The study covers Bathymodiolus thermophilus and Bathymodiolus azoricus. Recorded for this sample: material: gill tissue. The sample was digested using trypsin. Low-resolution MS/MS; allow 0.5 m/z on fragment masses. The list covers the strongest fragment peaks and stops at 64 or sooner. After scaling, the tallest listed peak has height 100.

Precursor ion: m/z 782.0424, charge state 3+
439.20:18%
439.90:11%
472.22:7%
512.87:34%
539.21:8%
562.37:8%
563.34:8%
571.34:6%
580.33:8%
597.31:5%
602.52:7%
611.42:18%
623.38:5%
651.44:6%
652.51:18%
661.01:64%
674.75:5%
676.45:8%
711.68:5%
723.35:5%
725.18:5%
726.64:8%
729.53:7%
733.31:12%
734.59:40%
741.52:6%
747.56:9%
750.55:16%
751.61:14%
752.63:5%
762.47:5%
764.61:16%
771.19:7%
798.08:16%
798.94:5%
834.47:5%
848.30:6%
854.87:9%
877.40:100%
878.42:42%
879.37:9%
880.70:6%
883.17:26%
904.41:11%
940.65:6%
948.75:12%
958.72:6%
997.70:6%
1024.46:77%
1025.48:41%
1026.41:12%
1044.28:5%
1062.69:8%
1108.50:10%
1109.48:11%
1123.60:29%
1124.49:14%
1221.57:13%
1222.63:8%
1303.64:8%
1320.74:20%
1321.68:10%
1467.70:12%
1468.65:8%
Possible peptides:
* GNYNMGLTEQIVFPEIDFEK - secure
Modified residues: none; Formula: C106H158N24O34S; Calculated monoisotopic mass: 2343.1093 Da; Mass error: -1.7 ppm; Bond coverage: 11 of 19; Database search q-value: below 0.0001; Neutral mass: 2343.105 Da; Residues the ladder does not order: G1-N4, E9-Q10, P14-E15, D17-K20
Fragment annotation:
651.44	y5
877.40	y7
439.20	y7²⁺
1024.46	y8
512.87	y8²⁺
1123.60	y9
747.56	y12²⁺
798.08	y13²⁺
854.87	y14²⁺
883.17	y15²⁺
948.75	y16²⁺
580.33	b5
1108.50	b10
1221.57	b11
611.42	b11²⁺
1320.74	b12
661.01	b12²⁺
1467.70	b13
734.59	b13²⁺
904.41	b16²⁺
762.47	y6-H2O
733.31	b7-NH3
1303.64	b12-NH3
878.42	y7+i
1025.48	y8+i
1124.49	y9+i
1222.63	b11+i
1321.68	b12+i
1468.65	b13+i